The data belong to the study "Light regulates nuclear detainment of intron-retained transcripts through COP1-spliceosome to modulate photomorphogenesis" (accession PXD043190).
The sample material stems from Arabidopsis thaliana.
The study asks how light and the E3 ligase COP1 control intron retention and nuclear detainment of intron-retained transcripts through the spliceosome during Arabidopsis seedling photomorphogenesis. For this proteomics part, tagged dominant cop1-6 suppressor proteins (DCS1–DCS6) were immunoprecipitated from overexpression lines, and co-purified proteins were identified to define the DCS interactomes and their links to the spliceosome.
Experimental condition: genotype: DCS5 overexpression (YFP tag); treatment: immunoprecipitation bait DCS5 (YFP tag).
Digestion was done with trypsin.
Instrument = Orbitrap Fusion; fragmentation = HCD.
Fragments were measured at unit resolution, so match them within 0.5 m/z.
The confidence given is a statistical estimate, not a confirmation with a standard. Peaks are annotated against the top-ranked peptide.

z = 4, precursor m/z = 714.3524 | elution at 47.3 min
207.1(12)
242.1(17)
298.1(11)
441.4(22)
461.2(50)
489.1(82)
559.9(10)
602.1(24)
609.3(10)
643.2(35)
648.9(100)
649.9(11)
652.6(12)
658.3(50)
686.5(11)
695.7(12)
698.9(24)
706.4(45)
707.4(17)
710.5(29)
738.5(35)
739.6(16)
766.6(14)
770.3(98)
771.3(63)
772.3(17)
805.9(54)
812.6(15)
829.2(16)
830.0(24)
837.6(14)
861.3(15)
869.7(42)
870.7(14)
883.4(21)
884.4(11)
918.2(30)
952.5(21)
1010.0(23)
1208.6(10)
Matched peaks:
441.4 → b5
461.2 → b14³⁺
609.3 → b7
658.3 → b19³⁺
706.4 → y18³⁺
738.5 → b8
739.6 → b8 13C
770.3 → y6
771.3 → y6 13C
812.6 → b16²⁺
829.2 → y22³⁺
830.0 → y14²⁺
837.6 → b9
869.7 → b17²⁺
883.4 → y7
884.4 → y7 13C
918.2 → b18²⁺
952.5 → b10
Ranked matches:
1. KAGLAPAEVDEDGKEINPHIPEYM(ox)SK (99%)
Mods: oxidation on M24
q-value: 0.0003
Residues the ladder does not order: K1-L4, P6-A7, E11-D12, G13-K14, E15-I16, P21-K26